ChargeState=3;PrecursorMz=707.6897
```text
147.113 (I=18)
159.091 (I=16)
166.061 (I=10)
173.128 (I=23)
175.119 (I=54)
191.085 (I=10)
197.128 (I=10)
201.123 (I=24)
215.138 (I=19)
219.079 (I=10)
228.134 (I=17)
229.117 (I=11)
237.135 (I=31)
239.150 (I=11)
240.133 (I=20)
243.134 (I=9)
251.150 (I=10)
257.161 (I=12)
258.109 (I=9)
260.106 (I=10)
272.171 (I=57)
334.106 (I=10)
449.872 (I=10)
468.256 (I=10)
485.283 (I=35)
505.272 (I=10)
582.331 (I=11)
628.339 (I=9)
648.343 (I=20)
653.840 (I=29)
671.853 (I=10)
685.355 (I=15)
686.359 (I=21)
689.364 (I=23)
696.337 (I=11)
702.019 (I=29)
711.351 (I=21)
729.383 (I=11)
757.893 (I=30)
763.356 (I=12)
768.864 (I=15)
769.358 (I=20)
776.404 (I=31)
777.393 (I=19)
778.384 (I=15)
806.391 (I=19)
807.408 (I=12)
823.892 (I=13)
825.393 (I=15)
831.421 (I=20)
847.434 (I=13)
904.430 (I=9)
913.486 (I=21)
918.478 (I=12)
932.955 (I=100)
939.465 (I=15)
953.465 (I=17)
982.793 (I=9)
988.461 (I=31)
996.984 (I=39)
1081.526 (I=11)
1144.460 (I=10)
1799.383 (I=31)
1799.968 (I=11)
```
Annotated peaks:
175.12 → y1
468.26 → y7^2+
653.84 → y10^2+
711.35 → y11^2+
768.86 → y12^2+
932.96 → y16^2+
996.98 → y17^2+
257.16 → b2
918.48 → y7-NH3
239.15 → b2-H2O
240.13 → b2-NH3
702.02 → parent-NH3^3+
Leading candidate: KQGGTLDDLEEQARELYR
P(correct): 90%
PTMs: none
Molecular formula: C89H145N27O33
Precursor mass error: -1.2 ppm
Explained intensity: 29%
Taxon: Homo sapiens
Neutral mass: 2120.047 Da

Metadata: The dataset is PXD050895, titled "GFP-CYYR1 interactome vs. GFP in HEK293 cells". The sample originates from Homo sapiens. Sample details: strain: HEK293; material: cell lysate; extract: GFP-Trap affinity pull-down. The peptides result from digestion with trypsin. Instrument and fragmentation method: Q Exactive HF-X, HCD.